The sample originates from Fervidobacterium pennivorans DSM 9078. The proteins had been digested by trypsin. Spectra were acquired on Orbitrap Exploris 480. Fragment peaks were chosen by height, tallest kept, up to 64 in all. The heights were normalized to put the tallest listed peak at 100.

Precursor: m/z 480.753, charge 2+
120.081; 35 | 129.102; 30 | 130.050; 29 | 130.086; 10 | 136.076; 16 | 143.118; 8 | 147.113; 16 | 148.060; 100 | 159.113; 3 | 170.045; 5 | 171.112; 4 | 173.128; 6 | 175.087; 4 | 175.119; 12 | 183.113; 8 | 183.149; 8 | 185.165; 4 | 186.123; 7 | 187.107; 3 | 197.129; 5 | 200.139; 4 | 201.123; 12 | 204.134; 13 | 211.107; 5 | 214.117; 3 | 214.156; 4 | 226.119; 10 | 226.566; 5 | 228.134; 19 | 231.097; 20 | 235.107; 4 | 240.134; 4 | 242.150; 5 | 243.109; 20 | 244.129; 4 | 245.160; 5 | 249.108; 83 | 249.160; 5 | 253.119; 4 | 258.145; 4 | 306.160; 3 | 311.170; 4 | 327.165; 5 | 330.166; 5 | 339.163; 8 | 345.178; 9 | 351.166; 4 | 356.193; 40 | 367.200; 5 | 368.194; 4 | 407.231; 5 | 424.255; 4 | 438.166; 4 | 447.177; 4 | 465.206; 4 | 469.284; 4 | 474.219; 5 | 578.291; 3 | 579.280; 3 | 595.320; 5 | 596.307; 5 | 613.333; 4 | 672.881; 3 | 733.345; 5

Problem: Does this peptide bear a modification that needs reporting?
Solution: None to report.

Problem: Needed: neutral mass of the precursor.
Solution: Using (m/z − 1.00728) × 2, the mass is 959.491 Da.

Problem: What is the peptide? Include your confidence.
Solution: LNQIGSVTE [99%]

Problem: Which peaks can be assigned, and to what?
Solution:
130.050 → y1-H2O
143.118 → int(IG-CO)
148.060 → y1
159.113 → int(SV-CO)
171.112 → int(IG)
173.128 → int(VT-CO)
183.113 → int(VT-H2O)
187.107 → int(SV)
200.139 → a2
201.123 → int(VT)
211.107 → b2-NH3
214.156 → int(QI-CO)
226.119 → int(GSV-H2O)
228.134 → b2
231.097 → y2-H2O
240.134 → int(IGS-H2O)
242.150 → int(QI)
243.109 → int(NQ)
244.129 → int(GSV)
249.108 → y2
258.145 → int(IGS)
330.166 → y3-H2O
339.163 → b3-NH3
345.178 → int(GSVT)
356.193 → b3
474.219 → y5-H2O
595.320 → b6-H2O
596.307 → b6-NH3
613.333 → b6